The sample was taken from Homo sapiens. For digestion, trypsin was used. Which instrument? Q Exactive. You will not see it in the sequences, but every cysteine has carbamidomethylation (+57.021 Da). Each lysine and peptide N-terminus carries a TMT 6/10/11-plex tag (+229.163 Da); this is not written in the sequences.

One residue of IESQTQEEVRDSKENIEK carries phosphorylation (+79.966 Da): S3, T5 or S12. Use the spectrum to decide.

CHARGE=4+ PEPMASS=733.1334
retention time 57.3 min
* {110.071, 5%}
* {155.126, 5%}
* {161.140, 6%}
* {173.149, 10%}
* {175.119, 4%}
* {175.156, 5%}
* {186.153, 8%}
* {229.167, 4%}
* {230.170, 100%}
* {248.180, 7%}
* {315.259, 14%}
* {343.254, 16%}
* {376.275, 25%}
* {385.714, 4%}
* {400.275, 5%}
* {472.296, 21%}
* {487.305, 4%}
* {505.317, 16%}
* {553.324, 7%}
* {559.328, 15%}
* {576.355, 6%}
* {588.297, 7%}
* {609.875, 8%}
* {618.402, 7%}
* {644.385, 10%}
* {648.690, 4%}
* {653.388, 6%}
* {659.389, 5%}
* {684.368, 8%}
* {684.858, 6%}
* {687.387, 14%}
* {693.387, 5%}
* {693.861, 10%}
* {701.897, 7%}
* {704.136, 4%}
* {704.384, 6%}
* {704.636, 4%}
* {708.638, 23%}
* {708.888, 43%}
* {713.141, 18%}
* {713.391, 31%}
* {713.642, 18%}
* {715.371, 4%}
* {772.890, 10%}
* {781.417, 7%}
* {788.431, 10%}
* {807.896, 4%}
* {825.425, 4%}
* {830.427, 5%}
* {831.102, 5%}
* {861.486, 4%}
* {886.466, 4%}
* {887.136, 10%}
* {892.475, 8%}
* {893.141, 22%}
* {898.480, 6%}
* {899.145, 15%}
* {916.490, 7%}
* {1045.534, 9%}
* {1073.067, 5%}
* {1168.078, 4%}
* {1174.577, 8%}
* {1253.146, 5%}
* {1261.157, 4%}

What is seen for b11²⁺ at 772.890, b5 at 788.431 and b7 at 1045.534 fits S12 and does not fit T5. Judged by b4 at 687.387, b11²⁺ at 772.890 and b5 at 788.431, the fit is to S12 and not to S3. S12 bears the modification, and the peptide is IESQTQEEVRDS(ph)KENIEK.

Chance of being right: 99%
Fragment ions:
y1 +K 376.275
y2 +E 505.317
y3 +I 618.402
y5 +EN 861.486
y6²⁺ +K 609.875
b1 +I 343.254
b2 +E 472.296
b3 +S 559.328
b4 +Q 687.387
b5 +T 788.431
b6 +Q 916.490
b7 +E 1045.534
b8 +E 1174.577
b10²⁺ +VR 715.371
b11²⁺ +D 772.890
y2-H2O 487.305
y7-H3PO4²⁺ 644.385
y7-H2O²⁺ 684.368
y7-NH3²⁺ 684.858
y8-H3PO4²⁺ 701.897
b6-H2O 898.480
a1 315.259
a4 659.389
p-H3PO4⁴⁺ 708.638
intact tag 230.170
p-H3PO4⁴⁺ isotope 708.888